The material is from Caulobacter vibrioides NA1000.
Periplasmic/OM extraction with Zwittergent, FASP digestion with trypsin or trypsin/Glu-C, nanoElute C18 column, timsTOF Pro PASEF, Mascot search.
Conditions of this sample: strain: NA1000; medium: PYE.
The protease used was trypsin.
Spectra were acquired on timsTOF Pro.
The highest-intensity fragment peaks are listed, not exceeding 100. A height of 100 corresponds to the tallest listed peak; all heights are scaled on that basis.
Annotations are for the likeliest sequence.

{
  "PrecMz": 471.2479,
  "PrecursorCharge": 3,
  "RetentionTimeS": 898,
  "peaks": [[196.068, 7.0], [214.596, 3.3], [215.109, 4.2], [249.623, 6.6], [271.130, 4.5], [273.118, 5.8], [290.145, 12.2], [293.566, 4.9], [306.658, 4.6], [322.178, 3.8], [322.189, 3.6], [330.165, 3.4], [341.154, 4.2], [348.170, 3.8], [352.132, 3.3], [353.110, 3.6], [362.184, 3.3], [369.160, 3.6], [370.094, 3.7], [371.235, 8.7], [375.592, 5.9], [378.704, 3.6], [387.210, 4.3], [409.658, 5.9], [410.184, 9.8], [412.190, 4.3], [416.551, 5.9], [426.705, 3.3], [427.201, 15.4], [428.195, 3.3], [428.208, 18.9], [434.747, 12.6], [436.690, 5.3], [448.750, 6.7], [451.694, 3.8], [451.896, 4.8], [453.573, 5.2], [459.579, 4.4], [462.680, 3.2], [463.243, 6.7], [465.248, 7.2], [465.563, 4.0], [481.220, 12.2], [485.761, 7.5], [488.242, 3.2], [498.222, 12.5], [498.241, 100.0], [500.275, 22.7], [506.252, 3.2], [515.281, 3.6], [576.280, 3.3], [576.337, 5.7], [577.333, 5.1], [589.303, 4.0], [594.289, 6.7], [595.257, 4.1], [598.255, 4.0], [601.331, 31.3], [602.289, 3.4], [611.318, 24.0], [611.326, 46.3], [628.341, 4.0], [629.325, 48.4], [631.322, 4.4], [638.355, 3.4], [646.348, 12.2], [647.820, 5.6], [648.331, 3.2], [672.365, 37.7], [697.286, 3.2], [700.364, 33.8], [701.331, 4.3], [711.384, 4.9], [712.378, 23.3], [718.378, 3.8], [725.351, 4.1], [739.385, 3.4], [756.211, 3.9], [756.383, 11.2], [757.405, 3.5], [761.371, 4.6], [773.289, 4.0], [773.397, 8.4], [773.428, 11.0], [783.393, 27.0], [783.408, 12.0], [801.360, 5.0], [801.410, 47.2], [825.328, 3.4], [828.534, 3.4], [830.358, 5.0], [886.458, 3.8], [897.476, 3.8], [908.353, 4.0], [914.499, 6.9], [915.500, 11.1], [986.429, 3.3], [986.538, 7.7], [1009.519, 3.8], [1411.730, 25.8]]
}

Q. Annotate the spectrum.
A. 290.145: y2 +DR, 427.201: y3 +H, 498.241: y4 +A, 249.623: y4++, 611.326: y5 +L, 712.378: y6 +T, 783.408: y7 +A, 371.235: b3 +TRI, 500.275: b4 +E, 629.325: b5 +E, 700.364: b6 +A, 801.410: b7 +T, 914.499: b8 +L, 273.118: y2-NH3, 410.184: y3-NH3, 481.220: y4-NH3, 594.289: y5-NH3, 348.170: y6-NH3++, 611.318: b5-H2O, 306.658: b5-NH3++, 783.393: b7-H2O, 897.476: b8-NH3, 448.750: b8-H2O++, 601.331: a5, 672.365: a6, 465.248: prec-H2O+++, 1411.730: prec, 322.189: int(LAH)

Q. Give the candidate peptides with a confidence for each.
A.
#1 TRIEEATLAHDR - near certain

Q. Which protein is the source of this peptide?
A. MarR-family transcriptional regulator (CCNA_02474, A0A0H3C962), residues 111 to 122.